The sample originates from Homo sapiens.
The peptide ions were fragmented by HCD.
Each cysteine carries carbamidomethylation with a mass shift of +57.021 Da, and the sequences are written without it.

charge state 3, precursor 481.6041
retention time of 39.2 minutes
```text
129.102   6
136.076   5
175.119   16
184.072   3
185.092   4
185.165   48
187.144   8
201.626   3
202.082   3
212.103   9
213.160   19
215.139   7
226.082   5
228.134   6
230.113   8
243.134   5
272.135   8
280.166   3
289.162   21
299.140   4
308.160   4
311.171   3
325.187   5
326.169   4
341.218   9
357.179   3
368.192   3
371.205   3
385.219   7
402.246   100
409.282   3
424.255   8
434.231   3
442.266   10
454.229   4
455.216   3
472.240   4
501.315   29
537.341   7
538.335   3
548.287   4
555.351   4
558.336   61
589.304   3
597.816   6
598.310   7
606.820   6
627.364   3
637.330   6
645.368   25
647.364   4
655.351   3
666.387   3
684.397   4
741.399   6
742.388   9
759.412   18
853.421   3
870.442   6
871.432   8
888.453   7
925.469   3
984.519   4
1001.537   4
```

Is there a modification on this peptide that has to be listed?
None.

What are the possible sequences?
LVQTLENSGVLNR
ID confidence: confident
Also possible: none in contention

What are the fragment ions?
175.119 = y1, 184.072 = internal NS-18, 185.165 = a2, 187.144 = internal TL-28, 201.626 = y3^2, 202.082 = internal NS, 212.103 = internal QT-18, 213.160 = b2, 215.139 = internal TL, 228.134 = internal VQ, 230.113 = internal QT, 243.134 = internal LE, 272.135 = y2-17, 289.162 = y2, 341.218 = b3, 357.179 = internal LEN, 371.205 = y7-18^2, 385.219 = y3-17, 402.246 = y3, 424.255 = b4-18, 442.266 = b4, 472.240 = internal QTLE, 501.315 = y4, 537.341 = b5-18, 555.351 = b5, 558.336 = y5, 606.820 = y11-18^2, 645.368 = y6, 666.387 = b6-18, 684.397 = b6, 741.399 = y7-18, 742.388 = y7-17, 759.412 = y7, 870.442 = y8-18, 871.432 = y8-17, 888.453 = y8, 925.469 = b9-17, 984.519 = y9-17, 1001.537 = y9

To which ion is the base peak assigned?
The m/z 402.246 peak is y3, meaning the last 3 residues (LNR), charge 1+.